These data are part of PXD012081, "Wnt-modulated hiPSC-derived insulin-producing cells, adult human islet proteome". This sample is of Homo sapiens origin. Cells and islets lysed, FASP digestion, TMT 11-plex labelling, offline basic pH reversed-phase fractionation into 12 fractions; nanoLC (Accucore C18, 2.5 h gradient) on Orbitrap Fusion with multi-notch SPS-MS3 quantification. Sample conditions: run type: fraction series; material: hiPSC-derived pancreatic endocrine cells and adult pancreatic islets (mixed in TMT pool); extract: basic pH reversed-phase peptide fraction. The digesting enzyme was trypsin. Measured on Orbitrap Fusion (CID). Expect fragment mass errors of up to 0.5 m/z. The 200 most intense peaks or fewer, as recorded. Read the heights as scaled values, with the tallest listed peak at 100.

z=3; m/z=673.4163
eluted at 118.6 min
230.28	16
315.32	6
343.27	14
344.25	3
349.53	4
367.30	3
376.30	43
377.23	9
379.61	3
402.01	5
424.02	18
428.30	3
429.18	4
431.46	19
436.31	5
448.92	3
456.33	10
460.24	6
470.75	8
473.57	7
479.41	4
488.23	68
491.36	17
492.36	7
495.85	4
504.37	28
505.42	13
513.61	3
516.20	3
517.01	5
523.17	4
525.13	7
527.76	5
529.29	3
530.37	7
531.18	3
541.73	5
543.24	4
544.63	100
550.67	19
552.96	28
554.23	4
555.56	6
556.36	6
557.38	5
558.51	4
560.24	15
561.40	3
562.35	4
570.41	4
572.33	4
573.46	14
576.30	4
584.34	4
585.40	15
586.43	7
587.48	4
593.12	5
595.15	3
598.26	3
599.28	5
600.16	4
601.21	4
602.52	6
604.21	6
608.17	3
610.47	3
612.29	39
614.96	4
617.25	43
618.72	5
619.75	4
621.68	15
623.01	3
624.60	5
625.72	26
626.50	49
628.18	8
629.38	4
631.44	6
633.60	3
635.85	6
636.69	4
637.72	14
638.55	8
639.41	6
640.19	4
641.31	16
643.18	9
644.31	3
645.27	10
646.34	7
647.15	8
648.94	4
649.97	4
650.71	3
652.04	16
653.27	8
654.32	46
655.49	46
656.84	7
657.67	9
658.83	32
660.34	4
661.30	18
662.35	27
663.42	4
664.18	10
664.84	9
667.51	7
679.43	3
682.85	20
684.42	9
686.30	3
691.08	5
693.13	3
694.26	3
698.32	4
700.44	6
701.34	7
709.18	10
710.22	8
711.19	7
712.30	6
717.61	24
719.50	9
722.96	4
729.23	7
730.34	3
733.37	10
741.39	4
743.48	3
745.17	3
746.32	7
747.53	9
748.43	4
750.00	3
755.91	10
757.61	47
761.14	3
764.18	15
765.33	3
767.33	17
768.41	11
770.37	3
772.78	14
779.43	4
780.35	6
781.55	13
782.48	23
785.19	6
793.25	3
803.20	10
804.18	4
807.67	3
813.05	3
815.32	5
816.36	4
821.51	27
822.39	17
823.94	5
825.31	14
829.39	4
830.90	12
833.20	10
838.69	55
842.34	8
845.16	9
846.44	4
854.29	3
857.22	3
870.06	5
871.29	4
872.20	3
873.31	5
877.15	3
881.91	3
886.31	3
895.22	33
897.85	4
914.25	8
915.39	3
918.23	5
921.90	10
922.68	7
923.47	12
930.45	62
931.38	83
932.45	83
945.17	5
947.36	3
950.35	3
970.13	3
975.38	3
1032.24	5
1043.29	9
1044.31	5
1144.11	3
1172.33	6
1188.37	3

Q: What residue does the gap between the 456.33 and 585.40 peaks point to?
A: The gap amounts to 129.07; the matching residue is glutamate (E) at residue mass 129.04.

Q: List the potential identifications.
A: (+229.16)-LIEVTEEELK(+229.16)K(+229.16) (0.99)

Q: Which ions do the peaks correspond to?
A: 376.30: y1 +K(+229.16); 733.37: y2 +K(+229.16); 424.02: y3++ +L; 552.96: y5++ +EE; 617.25: y6++ +E; 717.61: y8++ +VT; 838.69: y10++ +IE; 343.27: b1 +(+229.16)-L; 456.33: b2 +I; 585.40: b3 +E; 684.42: b4 +V; 377.23: y1 isotope; 586.43: b3 isotope

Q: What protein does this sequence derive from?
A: Cytochrome b5 reductase 4 (CYB5R4, Q7L1T6), residues 54 to 64.